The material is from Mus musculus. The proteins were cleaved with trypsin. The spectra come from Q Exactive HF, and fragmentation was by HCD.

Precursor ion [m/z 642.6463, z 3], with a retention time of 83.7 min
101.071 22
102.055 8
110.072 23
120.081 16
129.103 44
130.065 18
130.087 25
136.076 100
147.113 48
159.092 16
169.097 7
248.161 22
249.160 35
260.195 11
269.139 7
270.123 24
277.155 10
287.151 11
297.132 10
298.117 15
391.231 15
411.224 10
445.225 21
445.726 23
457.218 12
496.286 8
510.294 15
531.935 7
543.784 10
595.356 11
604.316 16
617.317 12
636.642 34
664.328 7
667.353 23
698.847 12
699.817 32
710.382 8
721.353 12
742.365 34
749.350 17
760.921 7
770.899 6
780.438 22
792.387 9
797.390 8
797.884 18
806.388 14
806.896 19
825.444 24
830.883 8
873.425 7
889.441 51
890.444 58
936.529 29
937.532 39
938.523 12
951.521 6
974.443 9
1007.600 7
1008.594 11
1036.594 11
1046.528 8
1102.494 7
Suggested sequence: QWQSYFGRTFDVYTK
Probability: 0.99
Lower-ranked matches: none close
Modified residues: none; Calculated monoisotopic mass: 1924.9108 Da; Error: +3.3 ppm; Share of listed intensity explained: 48%; Bond coverage: 9 of 14; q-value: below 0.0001; Protein match: Protein SCAI (Scai, Q8C8N2); Protein positions: 86-100
Identified fragments:
101.07 a1
120.08 immonium F
129.10 y1-18
130.09 y1-17
136.08 immonium Y
147.11 y1
159.09 immonium W
248.16 y2
287.15 a2
297.13 b2-18
298.12 b2-17
411.22 y3
510.29 y4
543.78 y9(2+)
617.32 y10(2+)
636.64 prec-18(3+)
698.85 y11(2+)
699.82 b11-18(2+)
742.37 y12(2+)
749.35 b12-18(2+)
797.39 y13-18(2+)
797.88 y13-17(2+)
806.39 y13(2+)
806.90 y13(2+) isotope
830.88 b13-18(2+)